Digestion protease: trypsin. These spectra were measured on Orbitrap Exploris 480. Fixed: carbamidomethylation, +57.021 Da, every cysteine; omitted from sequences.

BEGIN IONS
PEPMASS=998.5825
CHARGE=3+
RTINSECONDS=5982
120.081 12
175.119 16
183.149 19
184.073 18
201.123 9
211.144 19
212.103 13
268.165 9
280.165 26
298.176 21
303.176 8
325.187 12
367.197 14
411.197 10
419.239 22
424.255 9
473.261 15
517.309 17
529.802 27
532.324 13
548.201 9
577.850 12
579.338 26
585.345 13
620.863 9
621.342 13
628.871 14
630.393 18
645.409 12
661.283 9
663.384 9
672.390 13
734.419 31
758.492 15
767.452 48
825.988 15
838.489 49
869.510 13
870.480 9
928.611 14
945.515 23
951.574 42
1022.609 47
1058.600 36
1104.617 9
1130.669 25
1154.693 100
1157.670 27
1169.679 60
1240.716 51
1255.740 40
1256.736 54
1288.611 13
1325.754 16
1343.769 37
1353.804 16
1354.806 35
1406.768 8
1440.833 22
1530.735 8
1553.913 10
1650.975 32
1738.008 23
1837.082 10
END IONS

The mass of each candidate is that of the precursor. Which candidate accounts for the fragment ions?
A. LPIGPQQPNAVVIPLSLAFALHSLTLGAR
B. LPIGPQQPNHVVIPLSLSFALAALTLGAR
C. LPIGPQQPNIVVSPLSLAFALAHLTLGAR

Best fit: C

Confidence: 0.90
Lower-ranked matches: PLIGPQQPNIVVSPLSLAFALAHLTLGAR (confidence 0.10)
What each peak is, assuming the first: 175.119 y1+, 303.176 y3+, 517.309 y5+, 630.393 y6+, 767.452 y7+, 838.489 y8+, 951.574 y9+, 1022.609 y10+, 1169.679 y11+, 585.345 y11++, 1240.716 y12+, 620.863 y12++, 1353.804 y13+, 1650.975 y16+, 825.988 y16++, 1738.008 y17+, 869.510 y17++, 1837.082 y18+, 1130.669 y22++, 211.144 b2+, 734.419 b7+, 945.515 b9+, 1058.600 b10+, 1157.670 b11+, 1256.736 b12+, 1343.769 b13+, 1440.833 b14+, 1553.913 b15+, 1325.754 b13-H2O+, 183.149 a2+, 201.123 internal-LS, 212.103 internal-PN, 268.165 internal-PIG, 280.165 internal-SPL-H2O, 298.176 internal-SPL, 325.187 internal-PNI, 411.197 internal-GPQQ, 424.255 internal-PNIV, 120.081 imm. F